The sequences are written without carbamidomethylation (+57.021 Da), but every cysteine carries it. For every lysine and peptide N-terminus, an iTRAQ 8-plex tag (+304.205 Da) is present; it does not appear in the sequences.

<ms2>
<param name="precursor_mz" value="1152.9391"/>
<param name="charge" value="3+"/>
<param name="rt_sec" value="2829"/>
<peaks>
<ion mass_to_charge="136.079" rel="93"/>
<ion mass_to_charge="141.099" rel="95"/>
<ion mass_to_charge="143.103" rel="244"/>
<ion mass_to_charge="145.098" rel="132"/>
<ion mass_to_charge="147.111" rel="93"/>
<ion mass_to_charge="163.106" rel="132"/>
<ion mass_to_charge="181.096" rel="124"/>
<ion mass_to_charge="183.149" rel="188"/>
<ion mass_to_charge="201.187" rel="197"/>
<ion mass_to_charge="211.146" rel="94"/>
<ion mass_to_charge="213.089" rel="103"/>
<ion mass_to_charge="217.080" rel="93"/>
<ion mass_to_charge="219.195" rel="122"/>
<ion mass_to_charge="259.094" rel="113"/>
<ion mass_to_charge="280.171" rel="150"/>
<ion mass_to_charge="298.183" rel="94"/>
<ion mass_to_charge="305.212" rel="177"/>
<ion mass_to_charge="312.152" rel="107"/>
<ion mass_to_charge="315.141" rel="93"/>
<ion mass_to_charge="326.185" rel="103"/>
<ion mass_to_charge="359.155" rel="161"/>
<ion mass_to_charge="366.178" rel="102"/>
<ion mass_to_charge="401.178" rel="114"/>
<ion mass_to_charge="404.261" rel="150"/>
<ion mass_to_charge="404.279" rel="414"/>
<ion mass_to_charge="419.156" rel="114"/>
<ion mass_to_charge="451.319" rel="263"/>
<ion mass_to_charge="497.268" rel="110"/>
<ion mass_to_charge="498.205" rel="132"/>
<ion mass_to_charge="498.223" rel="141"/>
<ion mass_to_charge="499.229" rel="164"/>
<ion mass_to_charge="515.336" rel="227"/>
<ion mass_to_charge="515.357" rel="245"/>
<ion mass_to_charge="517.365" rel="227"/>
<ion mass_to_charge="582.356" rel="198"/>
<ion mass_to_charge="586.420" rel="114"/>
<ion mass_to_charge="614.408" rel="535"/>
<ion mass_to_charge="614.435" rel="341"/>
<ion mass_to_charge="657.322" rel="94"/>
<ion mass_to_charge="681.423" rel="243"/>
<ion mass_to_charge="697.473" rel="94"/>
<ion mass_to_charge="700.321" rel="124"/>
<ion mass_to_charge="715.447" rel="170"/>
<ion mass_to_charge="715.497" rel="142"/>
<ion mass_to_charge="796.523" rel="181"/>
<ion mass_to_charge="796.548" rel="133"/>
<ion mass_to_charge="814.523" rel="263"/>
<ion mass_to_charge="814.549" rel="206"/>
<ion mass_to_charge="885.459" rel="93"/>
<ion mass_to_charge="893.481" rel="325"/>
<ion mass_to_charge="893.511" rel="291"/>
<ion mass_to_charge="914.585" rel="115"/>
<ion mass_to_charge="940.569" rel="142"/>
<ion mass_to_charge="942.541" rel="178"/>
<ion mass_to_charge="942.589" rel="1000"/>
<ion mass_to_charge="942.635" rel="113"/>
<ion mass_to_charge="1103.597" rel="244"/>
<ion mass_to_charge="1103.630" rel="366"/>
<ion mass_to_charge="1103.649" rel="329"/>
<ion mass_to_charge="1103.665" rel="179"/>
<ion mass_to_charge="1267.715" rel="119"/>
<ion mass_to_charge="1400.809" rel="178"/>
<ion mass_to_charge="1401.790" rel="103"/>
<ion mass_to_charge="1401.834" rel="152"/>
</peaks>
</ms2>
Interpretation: PLVTVQPLDGDMATDAQPTVPLPDVMK (confidence 0.90)
Modifications: only the fixed ones | Explained intensity: 37% | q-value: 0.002 | Neutral mass: 3455.795 Da | Order not shown by the fragments: P1-L2, T4-V5, P7-Q17, P18-V20, P21-L22, P23-D24
Peak labels:
intact tag: 305.212
internal-PDV: 312.152
internal-ATDA: 359.155
internal-DMAT: 419.156
y1: 451.319
b2: 515.357
y2: 582.356
a3: 586.420
b3: 614.408
y3: 681.423
b5-18: 796.523
b5: 814.523
y5: 893.511
b6: 942.589
y7: 1103.649
y10: 1400.809

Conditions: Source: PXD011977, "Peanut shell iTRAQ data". Derived from Arachis hypogaea. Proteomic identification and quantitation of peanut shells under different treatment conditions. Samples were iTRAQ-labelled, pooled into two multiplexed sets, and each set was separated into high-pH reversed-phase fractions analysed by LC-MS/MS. Sample conditions: run type: fraction series; material: shell; extract: high-pH reversed-phase peptide fraction; itraq channels: mixed treatment conditions. The digest was prepared with trypsin. The mass spectrometer used for acquisition was TripleTOF 5600.